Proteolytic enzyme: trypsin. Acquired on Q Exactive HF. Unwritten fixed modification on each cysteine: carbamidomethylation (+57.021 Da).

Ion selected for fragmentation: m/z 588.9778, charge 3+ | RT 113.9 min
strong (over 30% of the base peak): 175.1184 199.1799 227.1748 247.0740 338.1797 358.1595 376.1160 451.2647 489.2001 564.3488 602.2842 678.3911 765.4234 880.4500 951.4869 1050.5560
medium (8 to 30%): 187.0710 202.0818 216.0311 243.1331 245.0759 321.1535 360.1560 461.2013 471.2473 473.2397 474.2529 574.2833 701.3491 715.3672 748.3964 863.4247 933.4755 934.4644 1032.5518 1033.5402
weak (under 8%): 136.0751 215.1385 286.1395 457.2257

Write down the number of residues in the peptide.
The peptide has 15 residues.

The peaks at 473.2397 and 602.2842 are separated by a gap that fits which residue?
The match is glutamate (E): gap 129.0445, residue mass 129.0426.

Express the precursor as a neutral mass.
M = (m/z − 1.00728) × 3 = 1763.912 Da.

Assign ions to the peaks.
175.12 (y1) | 338.18 (y2) | 451.26 (y3) | 564.35 (y4) | 678.39 (y5) | 765.42 (y6) | 880.45 (y7) | 951.49 (y8) | 1050.56 (y9) | 227.17 (b2) | 473.24 (b4) | 602.28 (b5) | 715.37 (b6) | 321.15 (y2-NH3) | 748.40 (y6-NH3) | 863.42 (y7-NH3) | 933.48 (y8-H2O) | 934.46 (y8-NH3) | 1032.55 (y9-H2O) | 199.18 (a2) | 187.07 (int AD) | 202.08 (int SN) | 215.14 (int EI-CO) | 243.13 (int EI) | 245.08 (int DE) | 247.07 (int MD) | 286.14 (int VAD) | 358.16 (int DEI) | 360.16 (int IMD) | 376.12 (int MDE) | 457.23 (int DEIV) | 489.20 (int IMDE) | 136.08 (Imm-Y)

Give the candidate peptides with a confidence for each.
1) LIMDEIVADSNLIYR | almost certain

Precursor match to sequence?
-0.7 ppm, based on a calculated m/z of 588.9782.

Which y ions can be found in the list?
y1, y2, y3, y4, y5, y6, y7, y8 and y9.

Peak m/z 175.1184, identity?
The identity of the m/z 175.1184 peak is y1: the last residue (R), charge 1+.

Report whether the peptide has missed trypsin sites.
Zero.